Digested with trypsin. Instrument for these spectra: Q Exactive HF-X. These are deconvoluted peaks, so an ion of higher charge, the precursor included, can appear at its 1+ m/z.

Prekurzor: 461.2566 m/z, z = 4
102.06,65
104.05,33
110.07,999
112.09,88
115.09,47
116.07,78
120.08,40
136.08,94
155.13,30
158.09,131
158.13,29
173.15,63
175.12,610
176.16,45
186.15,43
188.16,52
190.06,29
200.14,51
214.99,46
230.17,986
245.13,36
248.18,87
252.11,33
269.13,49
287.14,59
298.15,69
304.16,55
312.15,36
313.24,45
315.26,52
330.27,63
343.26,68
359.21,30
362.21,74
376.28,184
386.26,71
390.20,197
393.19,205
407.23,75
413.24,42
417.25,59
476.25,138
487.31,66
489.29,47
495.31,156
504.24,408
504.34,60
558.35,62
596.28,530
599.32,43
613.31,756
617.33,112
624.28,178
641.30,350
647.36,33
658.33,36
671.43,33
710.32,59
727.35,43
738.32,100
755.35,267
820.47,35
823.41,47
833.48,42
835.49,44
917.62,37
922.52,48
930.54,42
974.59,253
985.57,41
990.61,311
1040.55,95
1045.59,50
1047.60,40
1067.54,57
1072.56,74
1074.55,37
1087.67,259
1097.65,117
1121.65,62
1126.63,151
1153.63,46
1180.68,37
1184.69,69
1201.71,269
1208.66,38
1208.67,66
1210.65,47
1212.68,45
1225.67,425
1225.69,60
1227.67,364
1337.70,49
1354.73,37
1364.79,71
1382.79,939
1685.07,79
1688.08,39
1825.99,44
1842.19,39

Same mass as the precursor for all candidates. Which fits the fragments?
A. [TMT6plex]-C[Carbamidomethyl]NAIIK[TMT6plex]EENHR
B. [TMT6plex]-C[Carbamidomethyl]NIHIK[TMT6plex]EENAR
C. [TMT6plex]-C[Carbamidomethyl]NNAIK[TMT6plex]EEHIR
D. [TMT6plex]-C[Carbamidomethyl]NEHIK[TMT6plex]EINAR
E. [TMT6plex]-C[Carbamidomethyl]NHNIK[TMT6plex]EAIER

Candidate E, [TMT6plex]-C[Carbamidomethyl]NHNIK[TMT6plex]EAIER. A count of matched b and y ions gives 3 for A, 6 for B, 3 for C, 3 for D and 13 for E.

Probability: 99%
Marked peaks: 175.12 [y1], 304.16 [y2], 417.25 [y3], 617.33 [y5], 974.59 [y6], 1087.67 [y7], 1201.71 [y8], 390.20 [b1], 504.24 [b2], 641.30 [b3], 755.35 [b4], 1225.69 [b6], 1354.73 [b7], 158.09 [y1-NH3], 287.14 [y2-NH3], 599.32 [y5-H2O], 1184.69 [y8-NH3], 624.28 [b3-NH3], 738.32 [b4-NH3], 1208.66 [b6-NH3], 1337.70 [b7-NH3], 362.21 [a1], 476.25 [a2], 613.31 [a3], 727.35 [a4], 252.11 [internal-NH], 487.31 [internal-K[TMT6plex]E], 558.35 [internal-K[TMT6plex]EA], 671.43 [internal-IK[TMT6plex]EA], 102.06 [E immonium], 110.07 [H immonium], 112.09 [R-NH3 immonium], 230.17 [intact tag]